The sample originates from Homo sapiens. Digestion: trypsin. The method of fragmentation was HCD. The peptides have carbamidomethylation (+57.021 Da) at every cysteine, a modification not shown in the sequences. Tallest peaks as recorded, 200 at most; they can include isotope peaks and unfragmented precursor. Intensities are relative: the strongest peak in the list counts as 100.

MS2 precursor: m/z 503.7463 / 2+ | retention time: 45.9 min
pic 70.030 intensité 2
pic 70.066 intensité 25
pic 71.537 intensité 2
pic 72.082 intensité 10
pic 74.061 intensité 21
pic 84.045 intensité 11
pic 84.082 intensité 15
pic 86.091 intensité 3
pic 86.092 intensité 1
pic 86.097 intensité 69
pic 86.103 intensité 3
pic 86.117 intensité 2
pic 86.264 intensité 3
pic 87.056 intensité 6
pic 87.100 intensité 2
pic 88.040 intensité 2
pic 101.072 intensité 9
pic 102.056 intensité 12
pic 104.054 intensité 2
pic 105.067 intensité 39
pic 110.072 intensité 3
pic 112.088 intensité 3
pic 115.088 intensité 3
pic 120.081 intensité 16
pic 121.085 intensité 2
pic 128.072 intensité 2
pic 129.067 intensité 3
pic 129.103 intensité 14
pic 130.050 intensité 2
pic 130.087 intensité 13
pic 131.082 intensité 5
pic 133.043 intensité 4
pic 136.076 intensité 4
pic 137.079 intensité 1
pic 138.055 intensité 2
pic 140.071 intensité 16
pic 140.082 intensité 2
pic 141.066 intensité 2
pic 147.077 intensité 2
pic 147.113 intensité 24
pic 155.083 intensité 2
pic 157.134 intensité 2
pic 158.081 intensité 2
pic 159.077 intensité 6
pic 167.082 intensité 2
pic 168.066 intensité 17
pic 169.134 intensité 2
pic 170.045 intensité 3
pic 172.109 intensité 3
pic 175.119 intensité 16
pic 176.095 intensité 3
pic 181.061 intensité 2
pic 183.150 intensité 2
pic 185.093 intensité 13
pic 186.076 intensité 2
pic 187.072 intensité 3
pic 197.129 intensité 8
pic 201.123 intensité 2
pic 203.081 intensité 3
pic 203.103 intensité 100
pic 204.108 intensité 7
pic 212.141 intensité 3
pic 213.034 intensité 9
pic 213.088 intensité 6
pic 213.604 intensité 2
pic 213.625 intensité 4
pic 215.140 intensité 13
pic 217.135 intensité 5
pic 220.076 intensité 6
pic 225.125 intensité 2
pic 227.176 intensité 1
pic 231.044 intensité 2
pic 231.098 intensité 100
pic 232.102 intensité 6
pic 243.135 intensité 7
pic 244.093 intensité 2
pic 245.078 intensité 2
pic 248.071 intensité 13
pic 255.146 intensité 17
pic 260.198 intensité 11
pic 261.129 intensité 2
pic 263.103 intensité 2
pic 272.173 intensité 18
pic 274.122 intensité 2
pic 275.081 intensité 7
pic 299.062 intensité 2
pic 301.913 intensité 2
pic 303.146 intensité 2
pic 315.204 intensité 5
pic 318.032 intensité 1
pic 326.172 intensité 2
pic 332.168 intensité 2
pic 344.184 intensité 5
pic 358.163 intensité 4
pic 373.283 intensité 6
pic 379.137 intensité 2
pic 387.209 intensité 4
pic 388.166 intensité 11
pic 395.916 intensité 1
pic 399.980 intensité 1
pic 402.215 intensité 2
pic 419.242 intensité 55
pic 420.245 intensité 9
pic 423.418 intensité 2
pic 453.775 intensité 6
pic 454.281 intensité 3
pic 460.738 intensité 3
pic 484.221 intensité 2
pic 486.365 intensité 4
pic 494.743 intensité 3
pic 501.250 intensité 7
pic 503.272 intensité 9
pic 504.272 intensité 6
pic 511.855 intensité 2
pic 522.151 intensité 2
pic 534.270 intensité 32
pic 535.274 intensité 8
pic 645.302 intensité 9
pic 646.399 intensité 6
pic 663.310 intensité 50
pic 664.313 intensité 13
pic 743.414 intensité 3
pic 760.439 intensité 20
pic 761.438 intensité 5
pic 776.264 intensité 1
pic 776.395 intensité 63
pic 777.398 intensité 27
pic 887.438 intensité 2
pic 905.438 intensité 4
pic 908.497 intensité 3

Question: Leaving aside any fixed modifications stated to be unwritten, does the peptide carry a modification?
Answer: No, there is none to report.

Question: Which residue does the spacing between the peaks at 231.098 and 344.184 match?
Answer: It works out to 113.086, which fits leucine or isoleucine (L/I) (residue mass 113.084).

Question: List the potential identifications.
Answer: {"TEIEDFPR": 0.99}

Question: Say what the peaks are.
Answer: y1 (175.119); y2 (272.173); y3 (419.242); y4 (534.270); y5 (663.310); y6 (776.395); y7 (905.438); b2 (231.098); b3 (344.184); y2-NH3 (255.146); y3-NH3 (402.215); y5-H2O (645.302); b2-H2O (213.088); b3-H2O (326.172); a1 (74.061); a2 (203.103); parent-H2O++ (494.743); internal-EI-CO (215.140); internal-EI-H2O (225.125); internal-EI (243.135); internal-ED (245.078); internal-DF (263.103); internal-IED (358.163); imm(P) (70.066); imm(E-H2O) (84.045); imm(L/I) (86.097); imm(D) (88.040); imm(E) (102.056); imm(R-NH3) (112.088); imm(F) (120.081); imm(F) iso1 (121.085); a2 iso1 (204.108); b2 iso1 (232.102); y3 iso1 (420.245); y4 iso1 (535.274); y5 iso1 (664.313); y6 iso1 (777.398)
Further peaks fit a co-eluting peptide: SCNCLLLK, charge 2, m/z 504.25; its peaks: y1 (147.113); b2 (248.071); y2 (260.198); y3 (373.283); y4 (486.365); y5 (646.399); y6 (760.439)